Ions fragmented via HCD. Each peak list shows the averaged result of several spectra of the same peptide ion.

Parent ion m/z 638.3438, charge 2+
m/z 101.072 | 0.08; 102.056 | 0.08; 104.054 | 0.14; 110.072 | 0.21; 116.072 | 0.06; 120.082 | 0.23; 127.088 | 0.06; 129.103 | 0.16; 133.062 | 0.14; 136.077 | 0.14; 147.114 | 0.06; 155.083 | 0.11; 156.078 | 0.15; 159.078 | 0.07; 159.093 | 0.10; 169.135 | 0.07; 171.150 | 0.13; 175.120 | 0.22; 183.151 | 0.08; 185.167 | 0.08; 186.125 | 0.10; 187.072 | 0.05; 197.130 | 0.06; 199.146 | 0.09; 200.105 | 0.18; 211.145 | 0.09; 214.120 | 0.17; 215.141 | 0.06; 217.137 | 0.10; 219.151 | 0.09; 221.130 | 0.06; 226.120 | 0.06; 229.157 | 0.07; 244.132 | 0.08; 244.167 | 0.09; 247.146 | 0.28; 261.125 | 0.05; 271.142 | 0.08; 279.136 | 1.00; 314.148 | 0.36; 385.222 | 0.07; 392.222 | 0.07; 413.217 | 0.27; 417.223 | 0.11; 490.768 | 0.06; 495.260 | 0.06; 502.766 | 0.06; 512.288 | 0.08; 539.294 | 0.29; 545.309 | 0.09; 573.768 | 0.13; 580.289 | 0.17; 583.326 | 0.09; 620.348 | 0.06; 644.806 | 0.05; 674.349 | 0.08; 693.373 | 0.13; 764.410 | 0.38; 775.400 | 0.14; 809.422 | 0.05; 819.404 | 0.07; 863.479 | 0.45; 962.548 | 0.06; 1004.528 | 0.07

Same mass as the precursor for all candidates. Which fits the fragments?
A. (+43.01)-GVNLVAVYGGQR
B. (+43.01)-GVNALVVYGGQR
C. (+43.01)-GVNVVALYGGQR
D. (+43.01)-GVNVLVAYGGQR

C = (+43.01)-GVNVVALYGGQR.

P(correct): 99%
What each peak is:
- y1, 175.120
- y4, 417.223
- y5, 580.289
- y6, 693.373
- y7, 764.410
- y8, 863.479
- y9, 962.548
- b2, 200.105
- b3, 314.148
- b4, 413.217
- b5, 512.288
- b6, 583.326
- b5-NH3, 495.260
- a4, 385.222
- immonium Q, 101.072
- immonium Y, 136.077